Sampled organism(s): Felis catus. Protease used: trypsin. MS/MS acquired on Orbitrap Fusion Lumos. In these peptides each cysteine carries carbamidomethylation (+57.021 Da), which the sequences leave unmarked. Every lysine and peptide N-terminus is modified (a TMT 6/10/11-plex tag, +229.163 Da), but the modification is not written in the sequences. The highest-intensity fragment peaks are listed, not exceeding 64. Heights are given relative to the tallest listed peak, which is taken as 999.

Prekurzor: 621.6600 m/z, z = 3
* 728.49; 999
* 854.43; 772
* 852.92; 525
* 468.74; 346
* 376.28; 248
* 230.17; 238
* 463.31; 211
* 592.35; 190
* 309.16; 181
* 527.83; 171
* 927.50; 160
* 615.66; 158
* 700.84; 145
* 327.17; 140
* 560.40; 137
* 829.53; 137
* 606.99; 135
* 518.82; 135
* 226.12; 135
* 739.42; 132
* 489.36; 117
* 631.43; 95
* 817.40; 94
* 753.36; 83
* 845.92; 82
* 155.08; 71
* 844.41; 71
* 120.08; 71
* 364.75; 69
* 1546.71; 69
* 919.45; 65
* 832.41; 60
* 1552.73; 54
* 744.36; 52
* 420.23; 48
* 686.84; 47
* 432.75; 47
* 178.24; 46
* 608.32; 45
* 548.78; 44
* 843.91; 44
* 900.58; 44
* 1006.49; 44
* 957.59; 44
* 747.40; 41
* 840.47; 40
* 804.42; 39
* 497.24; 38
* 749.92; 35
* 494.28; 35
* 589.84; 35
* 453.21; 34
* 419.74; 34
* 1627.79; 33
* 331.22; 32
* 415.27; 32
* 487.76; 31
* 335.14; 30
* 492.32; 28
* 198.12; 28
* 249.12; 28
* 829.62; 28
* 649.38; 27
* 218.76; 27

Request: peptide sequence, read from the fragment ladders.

Since the precursor at m/z 621.6600 has charge 3+, its neutral mass is 1861.958 Da.

y ladder from the C-terminus, baseline water + proton = 19.018:
y1 376.28: +357.26 = K(+229.16)
y2 463.31: +87.03 = S
y3 592.35: +129.04 = E
y4 739.42: +147.07 = F
y5 840.47: +101.05 = T
y6 927.50: +87.03 = S
Remaining mass between the last y ion and MH+: 935.47 = an unresolved gap

b series, read from the N-terminus, beginning at a proton (1.007):
b1 331.22: +330.21 = T with the terminal +229.16
b2 494.28: +163.06 = Y
b3 608.32: +114.04 = N

The complement of y 927.50 lies 328.15 from b 608.32: an unresolved gap

Sequence with mass gaps: TYN{328.15}STFESK.

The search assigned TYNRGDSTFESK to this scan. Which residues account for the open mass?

- RGD: calculated 328.150, observed 328.15
Calculated mass 1861.958 Da; observed 1861.958 Da.

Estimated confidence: confident, 99%
Marked peaks: 120.08 is Imm-F; 230.17 is whole tag; 331.22 is b1; 376.28 is y1; 463.31 is y2; 468.74 is b6(2+); 494.28 is b2; 592.35 is y3; 608.32 is b3; 615.66 is p-18(3+); 700.84 is b10(2+); 739.42 is y4; 744.36 is b11(2+); 747.40 is b4-17; 804.42 is b5-17; 840.47 is y5; 919.45 is b6-17; 927.50 is y6; 1006.49 is b7-17